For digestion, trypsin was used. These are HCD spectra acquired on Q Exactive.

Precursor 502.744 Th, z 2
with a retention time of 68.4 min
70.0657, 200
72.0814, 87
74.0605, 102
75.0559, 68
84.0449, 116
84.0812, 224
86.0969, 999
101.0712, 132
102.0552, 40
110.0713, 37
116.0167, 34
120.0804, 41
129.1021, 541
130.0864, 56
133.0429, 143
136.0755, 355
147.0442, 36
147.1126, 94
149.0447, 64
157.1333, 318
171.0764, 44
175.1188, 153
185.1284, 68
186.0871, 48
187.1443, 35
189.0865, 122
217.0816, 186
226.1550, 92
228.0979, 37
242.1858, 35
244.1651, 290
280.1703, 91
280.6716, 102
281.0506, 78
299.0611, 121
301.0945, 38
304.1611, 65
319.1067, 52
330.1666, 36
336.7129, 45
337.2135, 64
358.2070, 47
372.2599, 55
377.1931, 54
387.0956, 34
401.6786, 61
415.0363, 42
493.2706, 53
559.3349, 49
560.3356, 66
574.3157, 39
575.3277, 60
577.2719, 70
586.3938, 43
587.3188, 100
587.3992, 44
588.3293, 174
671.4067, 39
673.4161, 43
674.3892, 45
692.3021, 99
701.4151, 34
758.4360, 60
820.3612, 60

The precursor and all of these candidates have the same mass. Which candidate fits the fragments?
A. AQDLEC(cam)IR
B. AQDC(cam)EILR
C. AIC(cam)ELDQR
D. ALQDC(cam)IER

Selected: D, ALQDC(cam)IER. Number of matched b and y ions: 2 for A, 1 for B, 3 for C and 6 for D.

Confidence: 0.99
Annotated peaks:
mz,ion
84.04,imm. E-H2O
86.10,imm. L/I
101.07,imm. Q
102.06,imm. E
133.04,imm. C(cam)
157.13,a2
175.12,y1
185.13,b2
304.16,y2
401.68,y6-H2O++
577.27,y4
692.30,y5
820.36,y6